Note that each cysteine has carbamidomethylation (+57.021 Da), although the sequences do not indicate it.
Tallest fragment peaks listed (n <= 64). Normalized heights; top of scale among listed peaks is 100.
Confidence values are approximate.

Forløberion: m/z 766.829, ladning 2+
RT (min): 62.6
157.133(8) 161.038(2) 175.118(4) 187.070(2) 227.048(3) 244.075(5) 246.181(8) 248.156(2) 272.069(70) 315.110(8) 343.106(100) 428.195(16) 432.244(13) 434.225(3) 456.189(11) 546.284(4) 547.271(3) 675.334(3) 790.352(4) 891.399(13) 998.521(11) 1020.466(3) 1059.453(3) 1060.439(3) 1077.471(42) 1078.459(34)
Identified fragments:
246.181 → y2
432.244 → y4
546.284 → y5
675.334 → y6
790.352 → y7
891.399 → y8
1020.466 → y9
1077.471 → y10
272.069 → b2
343.106 → b3
456.189 → b4
1059.453 → y10-H2O
1060.439 → y10-NH3
244.075 → a2
315.110 → a3
428.195 → a4
187.070 → internal GE
ID: CQ[-17.0265]AIGETDENGEVK
Certainty: likely
Precursor neutral mass: 1531.643 Da

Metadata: The study covers Alteromonas macleodii and Ruegeria pomeroyi DSS-3. Conditions of this sample: strain: DSS-3; material: cells; medium: acetate. Proteins were digested with trypsin. The instrument used was Orbitrap Fusion.